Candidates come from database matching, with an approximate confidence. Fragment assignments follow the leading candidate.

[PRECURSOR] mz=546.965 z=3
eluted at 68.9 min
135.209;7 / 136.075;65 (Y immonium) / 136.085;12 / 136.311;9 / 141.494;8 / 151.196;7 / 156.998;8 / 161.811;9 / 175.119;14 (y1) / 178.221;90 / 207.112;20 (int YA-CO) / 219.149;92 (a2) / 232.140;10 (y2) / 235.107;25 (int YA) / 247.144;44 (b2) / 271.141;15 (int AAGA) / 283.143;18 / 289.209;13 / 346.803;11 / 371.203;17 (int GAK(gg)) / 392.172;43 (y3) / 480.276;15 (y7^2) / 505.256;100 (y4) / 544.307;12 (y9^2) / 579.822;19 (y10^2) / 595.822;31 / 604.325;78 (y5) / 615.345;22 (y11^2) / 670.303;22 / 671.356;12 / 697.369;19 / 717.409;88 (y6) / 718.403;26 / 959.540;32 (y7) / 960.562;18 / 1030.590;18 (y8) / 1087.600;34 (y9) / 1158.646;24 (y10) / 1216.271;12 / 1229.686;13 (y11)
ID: VFYAAGAK(gg)LVLC(cam)GR (very strong, 99%)
Molecular formula: C74H119N21O19S | Theoretical neutral mass: 1637.8712 Da | Share of listed intensity explained: 71% | Species: Homo sapiens | Neutral mass: 1637.873 Da | Residues the ladder does not order: V1-F2

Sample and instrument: The biological source of the sample is Homo sapiens. The sample: strain: HEK293T; material: cells; genotype: mysterin RING finger mutant (H4014N) overexpression; extract: K-ε-GG ubiquitin remnant peptide enrichment. Enzymatic digestion was performed using trypsin. Note that the data were acquired on Orbitrap Fusion Lumos with HCD fragmentation.